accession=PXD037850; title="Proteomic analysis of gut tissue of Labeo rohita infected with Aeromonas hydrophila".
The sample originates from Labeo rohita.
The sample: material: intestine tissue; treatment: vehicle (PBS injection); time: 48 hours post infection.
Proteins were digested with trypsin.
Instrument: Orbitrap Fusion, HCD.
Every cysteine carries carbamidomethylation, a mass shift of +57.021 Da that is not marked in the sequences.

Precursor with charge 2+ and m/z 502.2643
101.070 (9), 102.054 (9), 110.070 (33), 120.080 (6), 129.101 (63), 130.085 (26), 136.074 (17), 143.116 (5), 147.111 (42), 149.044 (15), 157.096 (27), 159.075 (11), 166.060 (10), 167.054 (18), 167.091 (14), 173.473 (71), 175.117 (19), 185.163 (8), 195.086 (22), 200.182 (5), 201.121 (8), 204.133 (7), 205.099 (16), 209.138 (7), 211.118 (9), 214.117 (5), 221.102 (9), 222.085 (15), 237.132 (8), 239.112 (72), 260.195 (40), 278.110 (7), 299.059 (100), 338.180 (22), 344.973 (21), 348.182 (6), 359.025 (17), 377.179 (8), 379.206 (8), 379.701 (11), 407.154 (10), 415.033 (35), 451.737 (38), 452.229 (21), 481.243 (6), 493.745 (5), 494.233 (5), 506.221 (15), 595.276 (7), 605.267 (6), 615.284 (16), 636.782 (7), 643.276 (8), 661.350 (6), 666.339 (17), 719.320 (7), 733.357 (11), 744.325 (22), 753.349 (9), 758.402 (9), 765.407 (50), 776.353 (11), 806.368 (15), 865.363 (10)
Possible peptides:
#1 THVNYEIK (confidence 0.99)
PTMs: none
Mass error: +0.6 ppm
Matched intensity: 45%
Bonds covered: 6 of 7
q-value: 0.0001
Protein match: Trifunctional enzyme subunit alpha, mitochondrial (ROHU_012048, A0A498LIF2)
Species: Labeo rohita
Precursor neutral mass: 1002.514 Da
Fragment matches: 102.054 (immonium E), 110.070 (immonium H), 129.101 (y1-H2O), 130.085 (y1-NH3), 136.074 (immonium Y), 147.111 (y1), 211.118 (a2), 221.102 (b2-H2O), 239.112 (b2), 260.195 (y2), 338.180 (b3), 377.179 (internal VNY), 407.154 (internal NYE), 451.737 (y7²⁺), 493.745 (precursor-NH3²⁺), 506.221 (internal VNYE), 615.284 (b5), 666.339 (y5), 744.325 (b6), 765.407 (y6)